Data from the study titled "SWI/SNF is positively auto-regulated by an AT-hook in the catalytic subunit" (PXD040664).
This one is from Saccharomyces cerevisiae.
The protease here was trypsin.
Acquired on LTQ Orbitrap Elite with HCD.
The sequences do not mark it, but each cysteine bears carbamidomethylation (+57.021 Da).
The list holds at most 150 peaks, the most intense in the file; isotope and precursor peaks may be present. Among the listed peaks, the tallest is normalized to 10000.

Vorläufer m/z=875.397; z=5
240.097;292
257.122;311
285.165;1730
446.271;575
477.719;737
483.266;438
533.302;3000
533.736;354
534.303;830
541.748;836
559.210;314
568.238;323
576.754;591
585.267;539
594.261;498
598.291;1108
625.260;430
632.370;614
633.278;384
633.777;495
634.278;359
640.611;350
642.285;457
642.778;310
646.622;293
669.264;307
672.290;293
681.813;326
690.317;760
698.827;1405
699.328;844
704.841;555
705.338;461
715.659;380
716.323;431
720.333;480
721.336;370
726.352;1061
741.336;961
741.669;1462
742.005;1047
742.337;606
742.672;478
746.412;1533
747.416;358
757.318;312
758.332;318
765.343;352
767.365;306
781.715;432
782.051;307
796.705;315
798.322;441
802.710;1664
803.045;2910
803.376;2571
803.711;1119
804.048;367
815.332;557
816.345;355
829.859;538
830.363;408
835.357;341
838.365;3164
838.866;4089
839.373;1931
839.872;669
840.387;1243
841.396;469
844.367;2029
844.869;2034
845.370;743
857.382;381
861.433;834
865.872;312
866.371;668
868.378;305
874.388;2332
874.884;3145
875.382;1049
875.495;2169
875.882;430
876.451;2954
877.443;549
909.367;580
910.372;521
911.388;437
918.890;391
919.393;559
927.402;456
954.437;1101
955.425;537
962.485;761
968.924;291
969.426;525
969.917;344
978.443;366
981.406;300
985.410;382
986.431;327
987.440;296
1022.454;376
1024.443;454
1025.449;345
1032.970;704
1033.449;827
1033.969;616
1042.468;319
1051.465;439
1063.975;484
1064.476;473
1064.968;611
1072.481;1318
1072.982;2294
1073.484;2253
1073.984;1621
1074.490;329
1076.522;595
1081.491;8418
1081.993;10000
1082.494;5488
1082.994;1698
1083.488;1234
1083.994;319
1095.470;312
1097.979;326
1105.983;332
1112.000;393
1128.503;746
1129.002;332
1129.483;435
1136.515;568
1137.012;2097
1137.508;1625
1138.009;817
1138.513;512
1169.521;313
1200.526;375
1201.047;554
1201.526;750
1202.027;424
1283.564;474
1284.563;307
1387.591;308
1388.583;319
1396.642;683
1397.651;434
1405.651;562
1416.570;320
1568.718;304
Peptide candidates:
1) RQPTDQNNQSNLN[Deamidated]GGNNTQQPGTNSHYNNTNTDNVSGLTR at M+1 (fair)
2) RQPTDQNNQSNLNGGN[Deamidated]NTQQPGTNSHYNNTNTDNVSGLTR at M+1 (speculative)
What each peak is for the first candidate:
257.122	int(QQ)
285.165	b2
446.271	y4
477.719	b8++
483.266	b4
533.302	y5
534.303	y5 13C
541.748	b9++
576.754	b10-NH3++
585.267	b10++
594.261	int(PGTNSH)
598.291	b5
632.370	y6
633.278	b11-H2O++
633.777	b11-NH3++
634.278	b11-NH3++ 13C
642.285	b11++
690.317	b12-NH3++
698.827	b12++
699.328	b12++ 13C
726.352	b6
746.412	y7
747.416	y7 13C
840.387	b7
841.396	b7 13C
861.433	y8
918.890	b17-NH3++
919.393	b17-NH3++ 13C
927.402	b17++
954.437	b8
962.485	y9
968.924	b18-H2O++
969.426	b18-NH3++
1024.443	y19-NH3++
1032.970	y19++
1033.449	b19-NH3++
1072.481	y20-H2O++
1072.982	y20-NH3++
1073.484	y20-NH3++ 13C
1073.984	y20-NH3++ 13C2
1074.490	y20-NH3++ 13C3
1076.522	y10
1081.491	y20++
1081.993	y20++ 13C
1082.494	y20++ 13C2
1082.994	y20++ 13C3
1105.983	b20++
1136.515	y21-H2O++
1137.012	y21-NH3++
1137.508	y21-NH3++ 13C
1138.009	y21-NH3++ 13C2
1138.513	y21-NH3++ 13C3
1169.521	b10
1200.526	y22-H2O++
1201.047	y22-NH3++
1283.564	b11
1284.563	b11 13C
1396.642	b12
1397.651	b12 13C
1405.651	y13